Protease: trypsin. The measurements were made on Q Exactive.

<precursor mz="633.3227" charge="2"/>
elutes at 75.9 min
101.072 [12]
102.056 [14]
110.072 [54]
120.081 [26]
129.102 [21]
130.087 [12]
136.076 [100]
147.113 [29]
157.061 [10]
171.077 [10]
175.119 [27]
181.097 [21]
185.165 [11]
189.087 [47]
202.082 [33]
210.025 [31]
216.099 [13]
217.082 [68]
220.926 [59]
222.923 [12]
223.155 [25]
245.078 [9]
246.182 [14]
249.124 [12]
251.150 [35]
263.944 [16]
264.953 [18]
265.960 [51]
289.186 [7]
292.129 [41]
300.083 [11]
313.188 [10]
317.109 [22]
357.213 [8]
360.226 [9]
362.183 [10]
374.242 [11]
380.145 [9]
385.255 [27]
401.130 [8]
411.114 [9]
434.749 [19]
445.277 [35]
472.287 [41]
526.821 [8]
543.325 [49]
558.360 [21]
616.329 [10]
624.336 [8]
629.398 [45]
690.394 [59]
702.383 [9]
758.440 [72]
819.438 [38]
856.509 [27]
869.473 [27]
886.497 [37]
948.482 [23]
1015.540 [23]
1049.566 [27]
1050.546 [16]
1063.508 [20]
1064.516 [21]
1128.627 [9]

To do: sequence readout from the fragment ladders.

The precursor at m/z 633.3227, charge 2+, has a neutral mass of 1264.631 Da.

y series, reading in from the C-terminus, initial value water plus a proton (19.018):
y1 147.113: +128.095 = K
y2 246.182: +99.069 = V
y3 374.242: +128.060 = Q
y4 445.277: +71.035 = A
y5 558.360: +113.083 = L/I
y6 629.398: +71.038 = A
y7 758.440: +129.042 = E
y8 886.497: +128.057 = Q
y9 1049.566: +163.069 = Y
Going from the last y ion to the whole peptide (MH+): 216.07 = a gap (could be D + T, or E + S, in either order)

Beginning at a proton (1.007), read the b ions from the N-terminus:
b2 217.082: +216.075 = a gap (could be D + T, or E + S, in either order)
b3 380.145: +163.063 = Y

Combined: [216.075]YQEALAQVK. These steps give only the mass of each gap. Read L as L or I.

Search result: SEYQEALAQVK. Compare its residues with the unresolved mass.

SE accounts for the 216.075 gap (calc. 216.075).
Total: 1264.630 Da calculated, 1264.631 Da from the precursor.

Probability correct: 99%
Identified fragments:
  101.072 immonium Q
  102.056 immonium E
  129.102 y1-H2O
  130.087 y1-NH3
  136.076 immonium Y
  147.113 y1
  189.087 a2
  217.082 b2
  246.182 y2
  313.188 internal LAQ
  357.213 y3-NH3
  374.242 y3
  380.145 b3
  434.749 y8-H2O^2+
  445.277 y4
  558.360 y5
  629.398 y6
  758.440 y7
  869.473 y8-NH3
  886.497 y8
  1049.566 y9
Likely also present: SNDEEFASPLR/2 at m/z 632.79, with y1 175.119, b2 202.082, b3 317.109, y3 385.255, y4 472.287, y5 543.325, y6 690.394, y7 819.438, y8 948.482, y9 1063.508